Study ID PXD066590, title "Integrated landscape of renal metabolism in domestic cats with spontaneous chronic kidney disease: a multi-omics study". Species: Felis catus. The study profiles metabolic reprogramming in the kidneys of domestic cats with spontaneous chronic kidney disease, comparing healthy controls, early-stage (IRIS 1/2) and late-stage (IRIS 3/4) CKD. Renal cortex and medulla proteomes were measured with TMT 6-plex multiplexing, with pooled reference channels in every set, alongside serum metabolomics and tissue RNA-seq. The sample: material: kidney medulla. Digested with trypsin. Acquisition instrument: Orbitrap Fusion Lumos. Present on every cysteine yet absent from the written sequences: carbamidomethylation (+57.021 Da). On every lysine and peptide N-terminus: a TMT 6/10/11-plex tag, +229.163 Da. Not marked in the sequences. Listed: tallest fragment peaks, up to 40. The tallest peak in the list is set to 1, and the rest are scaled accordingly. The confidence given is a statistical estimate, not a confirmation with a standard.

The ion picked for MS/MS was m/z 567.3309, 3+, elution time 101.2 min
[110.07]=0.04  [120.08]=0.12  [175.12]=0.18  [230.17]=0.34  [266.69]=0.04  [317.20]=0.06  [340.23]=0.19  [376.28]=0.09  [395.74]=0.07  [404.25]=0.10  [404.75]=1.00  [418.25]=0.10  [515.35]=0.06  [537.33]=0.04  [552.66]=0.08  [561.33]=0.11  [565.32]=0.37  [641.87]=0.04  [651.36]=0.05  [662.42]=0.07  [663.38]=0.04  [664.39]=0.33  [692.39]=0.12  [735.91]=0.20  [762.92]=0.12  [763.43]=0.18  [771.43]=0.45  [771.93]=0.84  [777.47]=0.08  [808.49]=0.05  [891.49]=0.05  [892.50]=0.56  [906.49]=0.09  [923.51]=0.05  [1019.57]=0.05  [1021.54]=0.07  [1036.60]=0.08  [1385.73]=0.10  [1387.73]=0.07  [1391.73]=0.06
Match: STFVLDEFKR
Reliability: 99%
Elemental formula: C73[13C]8H128N16[15N]2O21 | Calculated mass: 1698.9711 Da | Explained intensity: 66% | Cleavages seen: 9 of 9 | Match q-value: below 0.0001 | Measured neutral mass: 1698.971 Da | Order not shown by the fragments: none
Matched peaks: 404.75: y4++, 892.50: b6+, 565.32: b3+, 230.17: intact tag, 664.39: b4+, 340.23: y3++, 175.12: y1+, 763.43: b9++, 692.39: y9++, 120.08: imm. F, 561.33: precursor-H2O+++, 418.25: b2+, 906.49: y5-NH3+, 777.47: b5+, 1036.60: y6+, 662.42: y3-NH3+, 1021.54: b7+, 395.74: y4-H2O++, 515.35: y2-NH3+, 317.20: b1+, 923.51: y5+, 1019.57: y6-NH3+, 808.49: y4+, 266.69: y2++, 641.87: y8++, 537.33: a3+